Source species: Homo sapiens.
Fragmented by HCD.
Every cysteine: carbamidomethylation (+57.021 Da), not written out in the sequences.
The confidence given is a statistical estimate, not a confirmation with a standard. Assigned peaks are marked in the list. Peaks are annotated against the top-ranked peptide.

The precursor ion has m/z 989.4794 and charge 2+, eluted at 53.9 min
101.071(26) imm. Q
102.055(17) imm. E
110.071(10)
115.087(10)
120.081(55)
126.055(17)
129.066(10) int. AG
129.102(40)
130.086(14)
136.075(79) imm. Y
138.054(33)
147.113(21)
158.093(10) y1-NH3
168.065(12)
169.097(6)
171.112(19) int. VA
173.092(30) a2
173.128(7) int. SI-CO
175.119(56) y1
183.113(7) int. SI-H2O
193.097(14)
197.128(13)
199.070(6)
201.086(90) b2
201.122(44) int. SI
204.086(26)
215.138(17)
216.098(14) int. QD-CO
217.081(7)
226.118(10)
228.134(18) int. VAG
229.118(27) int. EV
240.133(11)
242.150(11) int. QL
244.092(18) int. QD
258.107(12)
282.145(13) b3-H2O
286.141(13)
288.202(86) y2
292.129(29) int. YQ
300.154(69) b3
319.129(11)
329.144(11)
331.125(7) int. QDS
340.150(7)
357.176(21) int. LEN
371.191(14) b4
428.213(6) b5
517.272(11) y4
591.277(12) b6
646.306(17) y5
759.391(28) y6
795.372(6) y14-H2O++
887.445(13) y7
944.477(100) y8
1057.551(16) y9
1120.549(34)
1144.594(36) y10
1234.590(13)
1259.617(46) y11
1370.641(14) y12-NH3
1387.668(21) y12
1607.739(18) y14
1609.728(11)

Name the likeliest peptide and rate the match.
AEVAGYQDSIGQLENDLR, 0.99

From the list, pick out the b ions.
b2, b3, b4, b5 and b6.

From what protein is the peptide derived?
Alpha-internexin (INA, Q16352), residues 349 to 366.